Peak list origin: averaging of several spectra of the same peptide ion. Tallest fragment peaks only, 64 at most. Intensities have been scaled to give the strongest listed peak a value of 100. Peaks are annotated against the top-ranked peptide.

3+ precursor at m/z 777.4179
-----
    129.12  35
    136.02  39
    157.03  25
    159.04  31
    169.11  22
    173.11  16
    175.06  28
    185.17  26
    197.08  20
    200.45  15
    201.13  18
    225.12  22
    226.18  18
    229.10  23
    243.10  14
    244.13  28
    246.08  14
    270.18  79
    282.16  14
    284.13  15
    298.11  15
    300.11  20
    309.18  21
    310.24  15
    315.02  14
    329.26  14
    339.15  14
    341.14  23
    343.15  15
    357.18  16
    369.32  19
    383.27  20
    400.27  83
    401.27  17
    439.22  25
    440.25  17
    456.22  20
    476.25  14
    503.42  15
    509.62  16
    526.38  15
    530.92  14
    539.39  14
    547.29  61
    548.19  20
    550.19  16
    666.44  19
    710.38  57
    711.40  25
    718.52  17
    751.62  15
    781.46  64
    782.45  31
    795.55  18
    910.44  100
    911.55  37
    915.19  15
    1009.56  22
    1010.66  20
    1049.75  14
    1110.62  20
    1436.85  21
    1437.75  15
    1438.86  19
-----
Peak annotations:
mz,ion
175.06,y1
400.27,y4
547.29,y5
710.38,y6
781.46,y7
910.44,y8
1009.56,y9
1110.62,y10
1436.85,y14
270.18,b3
369.32,b4
456.22,b5
129.12,a2
157.03,b2 or y1-H2O
383.27,y4-NH3 or b8^2+
136.02,imm Y
401.27,y4 isotope
548.19,y5 isotope
711.40,y6 isotope
782.45,y7 isotope
911.55,y8 isotope
1437.75,y14 isotope
Shortlist:
  GVLVSPVLEPGATTVEAYFPAGR | confident
Mods: none
Formula: C107H168N26O32
Calculated mass: 2329.2318 Da
Bond coverage: 12 of 22
Residues the ladder does not order: G1-L3, P6-E9, P10-T13, P20-G22

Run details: The sample was taken from Zea mays. The method of fragmentation was HCD. Fragment m/z values are accurate only to about 0.5.